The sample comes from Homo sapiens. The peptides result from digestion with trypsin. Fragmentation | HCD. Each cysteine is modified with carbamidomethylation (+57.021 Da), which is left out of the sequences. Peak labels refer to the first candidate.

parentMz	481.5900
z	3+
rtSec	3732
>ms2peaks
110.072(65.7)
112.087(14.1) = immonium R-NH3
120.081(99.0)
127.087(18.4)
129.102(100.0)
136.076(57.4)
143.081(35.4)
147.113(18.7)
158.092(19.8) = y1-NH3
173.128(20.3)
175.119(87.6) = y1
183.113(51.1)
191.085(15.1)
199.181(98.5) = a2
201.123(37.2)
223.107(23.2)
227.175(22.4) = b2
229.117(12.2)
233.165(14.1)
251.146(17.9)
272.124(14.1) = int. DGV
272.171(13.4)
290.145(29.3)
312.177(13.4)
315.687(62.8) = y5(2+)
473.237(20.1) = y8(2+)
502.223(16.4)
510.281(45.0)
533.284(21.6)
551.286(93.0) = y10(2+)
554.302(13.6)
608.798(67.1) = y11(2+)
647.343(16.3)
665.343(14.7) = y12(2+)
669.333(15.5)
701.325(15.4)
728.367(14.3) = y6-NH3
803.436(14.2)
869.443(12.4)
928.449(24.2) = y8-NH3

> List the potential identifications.
LLDGVAEDERLGR (near certain, 99%)

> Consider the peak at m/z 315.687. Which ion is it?
You are looking at y5(2+) at m/z 315.687, which corresponds to the last 5 residues (ERLGR), charge 2+.

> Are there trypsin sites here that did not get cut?
1 skipped, after R10.